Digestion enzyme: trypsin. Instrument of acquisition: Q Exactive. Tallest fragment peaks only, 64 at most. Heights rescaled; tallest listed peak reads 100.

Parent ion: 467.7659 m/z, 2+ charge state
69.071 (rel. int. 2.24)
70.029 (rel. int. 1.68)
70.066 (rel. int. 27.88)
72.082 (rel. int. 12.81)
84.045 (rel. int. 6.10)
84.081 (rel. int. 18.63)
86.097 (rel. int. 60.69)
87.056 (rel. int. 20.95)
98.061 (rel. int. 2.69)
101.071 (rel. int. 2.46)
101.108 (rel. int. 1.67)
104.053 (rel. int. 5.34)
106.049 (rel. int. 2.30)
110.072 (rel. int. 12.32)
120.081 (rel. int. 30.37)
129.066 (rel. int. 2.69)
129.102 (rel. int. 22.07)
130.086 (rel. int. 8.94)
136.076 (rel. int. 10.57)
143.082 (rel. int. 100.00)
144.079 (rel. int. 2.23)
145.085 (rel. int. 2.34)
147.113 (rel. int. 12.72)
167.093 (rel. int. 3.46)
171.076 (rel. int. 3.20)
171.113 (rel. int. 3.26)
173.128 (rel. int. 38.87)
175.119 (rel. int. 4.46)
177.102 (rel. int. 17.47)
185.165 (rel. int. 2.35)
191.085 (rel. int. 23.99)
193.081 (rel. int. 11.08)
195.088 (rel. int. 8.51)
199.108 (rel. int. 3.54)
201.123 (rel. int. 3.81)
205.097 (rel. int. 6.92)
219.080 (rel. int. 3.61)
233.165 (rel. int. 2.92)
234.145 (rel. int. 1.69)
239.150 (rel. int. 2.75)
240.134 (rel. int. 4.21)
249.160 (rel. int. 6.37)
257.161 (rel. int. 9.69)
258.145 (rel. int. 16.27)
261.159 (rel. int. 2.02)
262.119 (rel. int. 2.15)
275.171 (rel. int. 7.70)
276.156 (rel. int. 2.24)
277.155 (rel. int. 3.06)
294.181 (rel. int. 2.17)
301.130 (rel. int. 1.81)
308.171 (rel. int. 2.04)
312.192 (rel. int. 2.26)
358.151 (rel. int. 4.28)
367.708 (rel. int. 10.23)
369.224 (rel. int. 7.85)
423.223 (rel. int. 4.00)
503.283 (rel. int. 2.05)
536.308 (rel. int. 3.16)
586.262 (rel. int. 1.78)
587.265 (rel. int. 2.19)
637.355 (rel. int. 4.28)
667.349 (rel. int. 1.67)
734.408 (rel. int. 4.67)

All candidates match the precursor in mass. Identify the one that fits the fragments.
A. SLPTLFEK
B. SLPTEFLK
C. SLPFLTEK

Option A.

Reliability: near certain, 99%
Fragment assignments: 70.066 immonium P; 84.045 immonium E-H2O; 84.081 immonium K-NH3; 86.097 immonium L/I; 101.108 immonium K; 120.081 immonium F; 129.102 y1-H2O; 130.086 y1-NH3; 147.113 y1; 173.128 a2; 201.123 b2; 258.145 y2-H2O; 276.156 y2; 294.181 internal LPT-H2O; 312.192 internal LPT; 367.708 y6++; 423.223 y3; 536.308 y4; 637.355 y5; 734.408 y6